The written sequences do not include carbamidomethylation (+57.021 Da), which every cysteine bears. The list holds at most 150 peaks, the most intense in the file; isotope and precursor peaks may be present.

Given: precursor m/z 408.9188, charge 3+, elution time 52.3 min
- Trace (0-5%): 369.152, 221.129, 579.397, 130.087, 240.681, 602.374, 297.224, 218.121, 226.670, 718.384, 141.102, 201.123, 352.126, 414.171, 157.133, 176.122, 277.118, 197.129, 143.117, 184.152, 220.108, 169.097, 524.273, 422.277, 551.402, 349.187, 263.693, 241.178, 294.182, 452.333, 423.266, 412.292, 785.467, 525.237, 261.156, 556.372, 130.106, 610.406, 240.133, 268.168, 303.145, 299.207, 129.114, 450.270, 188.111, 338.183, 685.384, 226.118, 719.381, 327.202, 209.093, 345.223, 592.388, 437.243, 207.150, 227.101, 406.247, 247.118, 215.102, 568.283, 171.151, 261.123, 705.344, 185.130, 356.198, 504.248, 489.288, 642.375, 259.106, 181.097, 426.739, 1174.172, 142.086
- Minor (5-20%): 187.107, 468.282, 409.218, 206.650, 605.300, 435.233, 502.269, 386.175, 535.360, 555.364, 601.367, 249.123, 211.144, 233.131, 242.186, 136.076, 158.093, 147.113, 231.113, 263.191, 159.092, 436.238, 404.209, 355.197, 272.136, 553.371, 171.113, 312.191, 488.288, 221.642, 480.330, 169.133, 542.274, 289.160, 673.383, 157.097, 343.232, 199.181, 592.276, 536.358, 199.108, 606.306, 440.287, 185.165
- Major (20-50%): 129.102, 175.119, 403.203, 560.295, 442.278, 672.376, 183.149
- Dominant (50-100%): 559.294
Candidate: LKTPLLGVNNR
Confidence: 0.99
Modifications: none
Molecular formula: C54H97N17O15
Precursor mass error: -0.4 ppm
Source protein: Indole-3-glycerol phosphate synthase (trpC, Q1LIH3)
Precursor neutral mass: 1223.735 Da
Fragment annotation: 175.119 is y1 +R; 289.160 is y2 +N; 403.203 is y3 +N; 502.269 is y4 +V; 559.294 is y5 +G; 672.376 is y6 +L; 785.467 is y7 +L; 242.186 is b2 +LK; 343.232 is b3 +T; 440.287 is b4 +P; 553.371 is b5 +L; 158.093 is y1-NH3; 272.136 is y2-NH3; 386.175 is y3-NH3; 542.274 is y5-NH3; 422.277 is b4-H2O; 535.360 is b5-H2O; 412.292 is a4; 294.182 is internal TPL-H2O; 312.191 is internal TPL; 327.202 is internal KTP; 129.114 is imm. R; 176.122 is y1 isotope; 404.209 is y3 isotope; 536.358 is b5-H2O isotope; 560.295 is y5 isotope; 673.383 is y6 isotope

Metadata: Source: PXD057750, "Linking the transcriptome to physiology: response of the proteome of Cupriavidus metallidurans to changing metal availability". Species: Cupriavidus metallidurans CH34. Conditions of this sample: medium: Tris-buffered mineral salt medium with sodium gluconate. Protease: trypsin. Fragmentation was carried out by HCD, with Orbitrap Exploris 480 as the instrument.